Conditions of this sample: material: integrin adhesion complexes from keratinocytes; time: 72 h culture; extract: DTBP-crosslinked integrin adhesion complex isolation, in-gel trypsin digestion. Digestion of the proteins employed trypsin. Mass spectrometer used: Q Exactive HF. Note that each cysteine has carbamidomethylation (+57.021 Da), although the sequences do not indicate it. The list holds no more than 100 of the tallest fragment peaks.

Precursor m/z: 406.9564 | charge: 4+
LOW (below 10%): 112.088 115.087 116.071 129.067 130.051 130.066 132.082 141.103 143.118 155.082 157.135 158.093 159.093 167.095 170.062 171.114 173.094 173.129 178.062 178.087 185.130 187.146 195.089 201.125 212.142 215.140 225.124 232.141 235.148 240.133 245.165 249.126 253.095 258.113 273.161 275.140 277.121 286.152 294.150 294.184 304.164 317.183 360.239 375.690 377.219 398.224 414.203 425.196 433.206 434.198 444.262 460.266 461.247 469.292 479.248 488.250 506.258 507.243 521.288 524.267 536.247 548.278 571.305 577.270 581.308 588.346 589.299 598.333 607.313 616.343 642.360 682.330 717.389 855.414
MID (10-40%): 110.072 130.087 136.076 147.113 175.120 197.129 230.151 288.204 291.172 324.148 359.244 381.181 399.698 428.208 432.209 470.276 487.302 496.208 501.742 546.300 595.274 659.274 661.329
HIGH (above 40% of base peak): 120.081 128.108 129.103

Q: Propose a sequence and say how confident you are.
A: WHTVVFGHDGEKGR (prob. 99%)

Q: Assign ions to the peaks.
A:
  110.07 imm H
  112.09 imm R-NH3
  120.08 imm F
  158.09 y1-NH3
  159.09 imm W
  175.12 y1
  232.14 y2
  324.15 b2
  360.24 y3
  399.70 y7++
  425.20 b3
  428.21 y8++
  501.74 y9++
  506.26 b4-H2O
  524.27 b4
  546.30 y5
  661.33 y6
  855.41 y8

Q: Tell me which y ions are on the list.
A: y1, y2, y3, y5, y6, y7, y8 and y9.